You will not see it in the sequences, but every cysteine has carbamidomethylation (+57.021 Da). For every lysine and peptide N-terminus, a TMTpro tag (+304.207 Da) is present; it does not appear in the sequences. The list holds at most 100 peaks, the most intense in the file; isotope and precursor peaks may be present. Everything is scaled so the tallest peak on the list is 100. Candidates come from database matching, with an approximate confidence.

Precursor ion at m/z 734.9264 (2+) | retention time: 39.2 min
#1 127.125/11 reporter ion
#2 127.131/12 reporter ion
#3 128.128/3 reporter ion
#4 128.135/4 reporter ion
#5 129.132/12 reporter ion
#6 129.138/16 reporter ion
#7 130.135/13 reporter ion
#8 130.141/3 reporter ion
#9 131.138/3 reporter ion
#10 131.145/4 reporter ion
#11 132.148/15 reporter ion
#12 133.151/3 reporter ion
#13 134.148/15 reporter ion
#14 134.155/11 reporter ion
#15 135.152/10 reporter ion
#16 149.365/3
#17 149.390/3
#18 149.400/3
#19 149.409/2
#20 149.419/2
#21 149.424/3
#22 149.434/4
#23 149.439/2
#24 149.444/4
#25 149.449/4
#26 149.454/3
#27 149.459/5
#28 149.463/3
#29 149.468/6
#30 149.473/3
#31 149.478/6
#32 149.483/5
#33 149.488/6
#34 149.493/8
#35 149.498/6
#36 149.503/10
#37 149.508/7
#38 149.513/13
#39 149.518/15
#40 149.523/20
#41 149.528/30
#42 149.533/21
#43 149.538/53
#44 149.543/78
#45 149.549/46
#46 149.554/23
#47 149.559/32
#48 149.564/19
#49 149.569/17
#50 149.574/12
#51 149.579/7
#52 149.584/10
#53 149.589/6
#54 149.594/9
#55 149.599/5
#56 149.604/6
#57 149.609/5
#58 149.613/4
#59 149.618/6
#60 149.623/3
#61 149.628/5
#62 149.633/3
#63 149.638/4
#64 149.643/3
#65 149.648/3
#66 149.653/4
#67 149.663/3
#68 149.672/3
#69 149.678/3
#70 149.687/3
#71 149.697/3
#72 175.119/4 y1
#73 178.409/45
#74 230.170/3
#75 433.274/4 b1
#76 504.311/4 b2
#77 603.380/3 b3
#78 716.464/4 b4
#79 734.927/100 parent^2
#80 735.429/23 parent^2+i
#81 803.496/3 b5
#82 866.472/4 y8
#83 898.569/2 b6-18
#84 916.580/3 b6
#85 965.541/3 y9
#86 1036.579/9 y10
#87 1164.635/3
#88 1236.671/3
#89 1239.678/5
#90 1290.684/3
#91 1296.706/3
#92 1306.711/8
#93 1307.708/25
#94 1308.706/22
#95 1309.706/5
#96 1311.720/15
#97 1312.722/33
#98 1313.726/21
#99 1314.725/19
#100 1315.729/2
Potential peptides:
- QAVLSLYASGR: good
Monoisotopic mass: 1467.8370 Da
Precursor error: +0.8 ppm
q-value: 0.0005
Termini: one end was not made by the enzyme
Order not shown by the fragments: Y7-G10

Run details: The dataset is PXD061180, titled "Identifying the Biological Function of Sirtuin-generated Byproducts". The sample analysed here came from Homo sapiens. Sample details: strain: HCT116; material: cell lysate; extract: soluble fraction after 48-58 °C heat gradient; multiplexed treatments: water control, O-acetyl-ADP-ribose, ADP-ribose, nicotinamide, NAD, AMP (1 mM each). The sample was digested using trypsin. The instrument was Orbitrap Fusion Lumos, and the fragmentation method was HCD.